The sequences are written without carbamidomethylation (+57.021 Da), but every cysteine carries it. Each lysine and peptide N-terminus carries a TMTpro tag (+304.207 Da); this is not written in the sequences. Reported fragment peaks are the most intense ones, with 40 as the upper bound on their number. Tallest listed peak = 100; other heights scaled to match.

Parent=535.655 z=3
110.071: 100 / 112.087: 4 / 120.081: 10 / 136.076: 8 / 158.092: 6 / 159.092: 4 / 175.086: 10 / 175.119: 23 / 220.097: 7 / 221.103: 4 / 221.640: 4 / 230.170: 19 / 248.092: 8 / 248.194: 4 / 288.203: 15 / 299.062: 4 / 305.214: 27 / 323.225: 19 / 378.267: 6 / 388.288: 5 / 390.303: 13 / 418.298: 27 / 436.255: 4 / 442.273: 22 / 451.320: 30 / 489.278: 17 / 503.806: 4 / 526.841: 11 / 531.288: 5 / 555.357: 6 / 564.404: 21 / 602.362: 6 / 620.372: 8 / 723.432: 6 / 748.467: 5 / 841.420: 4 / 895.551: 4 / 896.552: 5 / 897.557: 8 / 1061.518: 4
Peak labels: 451.32: y1 +K, 564.40: y2 +I, 442.27: b1 +H, 221.64: b1++, 555.36: b2 +I, 110.07: H immonium, 305.21: intact tag
Potential peptides:
- HIIEDEIK, probable
Mods: only the fixed ones; Matched intensity: 42%; Bonds covered: 4 of 7; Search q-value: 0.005; Protein match: Adenomatous polyposis coli protein (APC, P25054); Protein positions: 1054-1061; Neutral mass: 1603.943 Da; Residues whose order the peaks leave open: I3-E6

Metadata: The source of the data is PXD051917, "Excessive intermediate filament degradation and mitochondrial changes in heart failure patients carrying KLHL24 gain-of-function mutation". Species sampled: Homo sapiens. The sample was digested using trypsin. Instrument: Orbitrap Exploris 480; fragmentation: HCD.